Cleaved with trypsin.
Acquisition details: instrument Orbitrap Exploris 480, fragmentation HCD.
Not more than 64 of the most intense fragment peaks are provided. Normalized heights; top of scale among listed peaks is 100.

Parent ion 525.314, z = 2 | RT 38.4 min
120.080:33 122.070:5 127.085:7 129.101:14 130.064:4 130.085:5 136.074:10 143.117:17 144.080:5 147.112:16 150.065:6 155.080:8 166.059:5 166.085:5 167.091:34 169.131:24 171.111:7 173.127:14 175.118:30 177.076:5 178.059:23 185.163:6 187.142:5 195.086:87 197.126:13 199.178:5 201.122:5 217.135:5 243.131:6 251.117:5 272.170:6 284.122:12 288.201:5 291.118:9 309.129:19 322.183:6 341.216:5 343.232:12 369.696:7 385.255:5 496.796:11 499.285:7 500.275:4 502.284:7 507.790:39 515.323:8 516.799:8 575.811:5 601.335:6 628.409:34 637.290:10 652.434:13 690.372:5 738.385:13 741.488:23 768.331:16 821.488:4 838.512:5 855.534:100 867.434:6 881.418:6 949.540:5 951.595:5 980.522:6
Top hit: GHNLLNLLR
Estimated confidence: confident
Other candidates: n/a
PTMs: none
Monoisotopic mass: 1048.6142 Da
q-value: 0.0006
Observed mass: 1048.613 Da
Ions assigned: 167.091 [a2], 175.118 [y1], 177.076 [b2-H2O], 195.086 [b2], 288.201 [y2], 291.118 [b3-H2O], 309.129 [b3], 341.216 [internal NLL], 496.796 [y8^2+], 515.323 [y4], 516.799 [p-NH3^2+], 628.409 [y5], 741.488 [y6], 838.512 [y7-NH3], 855.534 [y7]